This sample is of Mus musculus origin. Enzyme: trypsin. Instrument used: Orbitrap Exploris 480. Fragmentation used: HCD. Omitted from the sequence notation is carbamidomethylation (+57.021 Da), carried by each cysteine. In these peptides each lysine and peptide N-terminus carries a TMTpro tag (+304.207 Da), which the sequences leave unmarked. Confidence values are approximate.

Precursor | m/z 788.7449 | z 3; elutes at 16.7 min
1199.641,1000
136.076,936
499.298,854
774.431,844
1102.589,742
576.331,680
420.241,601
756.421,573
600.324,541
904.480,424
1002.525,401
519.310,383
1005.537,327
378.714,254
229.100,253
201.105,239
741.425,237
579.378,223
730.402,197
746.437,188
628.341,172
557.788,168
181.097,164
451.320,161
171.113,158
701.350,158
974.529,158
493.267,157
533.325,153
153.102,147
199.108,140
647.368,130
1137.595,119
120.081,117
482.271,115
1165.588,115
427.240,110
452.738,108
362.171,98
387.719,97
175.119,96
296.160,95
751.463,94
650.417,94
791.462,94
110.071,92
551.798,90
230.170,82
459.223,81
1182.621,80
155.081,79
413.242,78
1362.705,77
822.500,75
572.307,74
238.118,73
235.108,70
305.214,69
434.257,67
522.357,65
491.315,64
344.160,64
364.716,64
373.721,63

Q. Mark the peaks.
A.
* 1199.641 = y11
* 136.076 = immonium Y
* 499.298 = y5
* 774.431 = b5
* 1102.589 = y10
* 576.331 = b3
* 420.241 = b1
* 756.421 = b5-H2O
* 600.324 = y11++
* 904.480 = y8
* 1002.525 = b7
* 519.310 = b2
* 1005.537 = y9
* 229.100 = internal PM
* 201.105 = internal PM-CO
* 741.425 = y7
* 746.437 = a5
* 628.341 = y6
* 181.097 = internal PT-H2O
* 171.113 = internal GI
* 701.350 = internal PPTYLE
* 974.529 = a7
* 199.108 = internal PT
* 1137.595 = a8
* 482.271 = y5-NH3
* 1165.588 = b8
* 362.171 = internal PTY
* 175.119 = y1
* 296.160 = internal PTP
* 551.798 = y10++
* 459.223 = internal YPPT
* 1182.621 = y11-NH3
* 155.081 = internal GP
* 1362.705 = y12
* 572.307 = internal PPTYL
* 305.214 = cleaved tag
* 491.315 = a2
* 344.160 = internal PTY-H2O

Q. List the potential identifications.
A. DVGPTPMYPPTYLEPGIGR - 99%